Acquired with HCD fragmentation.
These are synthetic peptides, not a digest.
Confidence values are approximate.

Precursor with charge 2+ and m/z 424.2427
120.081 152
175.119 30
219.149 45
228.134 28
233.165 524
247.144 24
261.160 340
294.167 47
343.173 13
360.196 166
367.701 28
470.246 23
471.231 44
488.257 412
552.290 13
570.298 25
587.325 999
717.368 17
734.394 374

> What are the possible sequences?
* IFVQGQR (99%)

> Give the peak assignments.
{"y1": 175.119, "y3": 360.196, "y4": 488.257, "y5": 587.325, "y5²⁺": 294.167, "y6": 734.394, "y6²⁺": 367.701, "b2": 261.160, "y3-NH3": 343.173, "y4-H2O": 470.246, "y4-NH3": 471.231, "y5-NH3": 570.298, "y6-NH3": 717.368, "a2": 233.165, "int. FV-CO": 219.149, "int. VQ": 228.134, "int. FV": 247.144, "F immonium": 120.081}

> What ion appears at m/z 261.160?
At m/z 261.160 the ion is b2, which denotes the first 2 residues (IF), charge 1+.

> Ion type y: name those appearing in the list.
y1, y3, y4, y5 and y6.

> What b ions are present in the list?
b2.